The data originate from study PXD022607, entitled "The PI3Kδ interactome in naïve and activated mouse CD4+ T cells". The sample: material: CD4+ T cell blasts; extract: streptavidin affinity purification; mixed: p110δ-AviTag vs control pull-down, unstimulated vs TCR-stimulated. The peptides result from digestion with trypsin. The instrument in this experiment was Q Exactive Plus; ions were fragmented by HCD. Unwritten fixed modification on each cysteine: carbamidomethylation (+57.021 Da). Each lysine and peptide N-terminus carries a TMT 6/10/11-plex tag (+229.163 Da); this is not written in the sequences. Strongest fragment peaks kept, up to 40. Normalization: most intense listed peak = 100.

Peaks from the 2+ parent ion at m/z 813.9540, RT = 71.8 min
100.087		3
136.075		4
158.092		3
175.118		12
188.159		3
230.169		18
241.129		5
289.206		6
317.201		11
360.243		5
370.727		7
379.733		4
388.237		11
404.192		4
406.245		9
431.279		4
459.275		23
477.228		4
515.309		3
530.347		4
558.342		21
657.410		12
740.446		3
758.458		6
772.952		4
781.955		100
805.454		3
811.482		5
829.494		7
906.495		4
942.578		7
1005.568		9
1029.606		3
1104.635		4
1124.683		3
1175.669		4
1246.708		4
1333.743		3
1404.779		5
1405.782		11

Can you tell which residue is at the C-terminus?
Arginine, i.e. R.

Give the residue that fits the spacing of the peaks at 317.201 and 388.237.
Between the peaks lies a gap of 71.036, matching alanine (A), for which the residue mass is 71.037.

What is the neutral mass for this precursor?
By the relation M = (m/z − 1.00728) × 2, M is 1625.893 Da.

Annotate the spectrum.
[(175.12, "y1 +R"), (317.20, "b1 +S"), (388.24, "b2 +A"), (459.28, "b3 +A"), (558.34, "b4 +V"), (657.41, "b5 +V"), (758.46, "b6 +T"), (829.49, "b7 +A"), (942.58, "b8 +I"), (1029.61, "b9 +S"), (158.09, "y1-NH3"), (805.45, "y7-CH4SO"), (906.50, "y8-CH4SO"), (1005.57, "y9-CH4SO"), (1104.64, "y10-CH4SO"), (1175.67, "y11-CH4SO"), (1246.71, "y12-CH4SO"), (740.45, "b6-H2O"), (811.48, "b7-H2O"), (1124.68, "b10-H2O"), (289.21, "a1"), (360.24, "a2"), (431.28, "a3"), (530.35, "a4"), (781.96, "p-CH4SO 2+"), (136.08, "Imm-Y"), (230.17, "tag ion")]

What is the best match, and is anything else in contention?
{"SAAVVTAISLYM(ox)R": 0.99}